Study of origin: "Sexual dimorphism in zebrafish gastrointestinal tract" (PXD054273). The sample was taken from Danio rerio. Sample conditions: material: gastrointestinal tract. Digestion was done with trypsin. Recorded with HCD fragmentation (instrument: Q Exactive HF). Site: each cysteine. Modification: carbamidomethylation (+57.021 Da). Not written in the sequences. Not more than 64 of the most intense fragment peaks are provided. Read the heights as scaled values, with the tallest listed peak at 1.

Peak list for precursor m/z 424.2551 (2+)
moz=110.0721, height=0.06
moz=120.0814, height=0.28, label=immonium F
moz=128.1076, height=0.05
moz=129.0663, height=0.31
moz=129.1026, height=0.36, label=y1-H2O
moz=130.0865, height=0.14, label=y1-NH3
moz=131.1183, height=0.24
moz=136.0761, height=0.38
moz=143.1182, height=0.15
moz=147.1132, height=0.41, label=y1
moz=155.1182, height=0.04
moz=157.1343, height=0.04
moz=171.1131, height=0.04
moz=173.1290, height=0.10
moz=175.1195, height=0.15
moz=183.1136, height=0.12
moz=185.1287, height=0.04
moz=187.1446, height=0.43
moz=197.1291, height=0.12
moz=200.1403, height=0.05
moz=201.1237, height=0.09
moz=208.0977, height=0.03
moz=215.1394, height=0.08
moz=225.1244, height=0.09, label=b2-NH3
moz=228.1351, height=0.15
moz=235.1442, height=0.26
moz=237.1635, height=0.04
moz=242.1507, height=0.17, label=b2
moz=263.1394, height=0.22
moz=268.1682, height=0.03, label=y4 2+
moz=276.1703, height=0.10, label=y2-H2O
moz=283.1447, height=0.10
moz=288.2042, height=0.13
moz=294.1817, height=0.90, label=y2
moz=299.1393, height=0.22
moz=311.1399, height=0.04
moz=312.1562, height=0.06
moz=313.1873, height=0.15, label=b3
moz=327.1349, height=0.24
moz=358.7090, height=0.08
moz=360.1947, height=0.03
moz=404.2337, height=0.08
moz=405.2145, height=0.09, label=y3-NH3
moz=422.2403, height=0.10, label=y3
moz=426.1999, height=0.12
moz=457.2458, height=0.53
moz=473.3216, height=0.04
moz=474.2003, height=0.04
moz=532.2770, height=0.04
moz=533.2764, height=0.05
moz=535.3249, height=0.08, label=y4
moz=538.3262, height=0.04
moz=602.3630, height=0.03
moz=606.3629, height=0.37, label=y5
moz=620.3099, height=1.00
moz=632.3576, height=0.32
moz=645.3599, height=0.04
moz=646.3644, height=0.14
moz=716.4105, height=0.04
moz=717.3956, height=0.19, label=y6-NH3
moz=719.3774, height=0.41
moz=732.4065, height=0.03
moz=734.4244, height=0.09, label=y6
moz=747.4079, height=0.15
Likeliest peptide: LQAIQFK
Chance of being right: 99%
Formula: C40H66N10O10 | Calculated mass: 846.4963 Da | Precursor mass error: -0.8 ppm | Bonds covered: 6 of 6 | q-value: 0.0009 | Protein: Short-chain specific acyl-CoA dehydrogenase, mitochondrial (acads, Q6AXI7) | Species: Danio rerio | Observed mass: 846.496 Da | Order taken from the database: none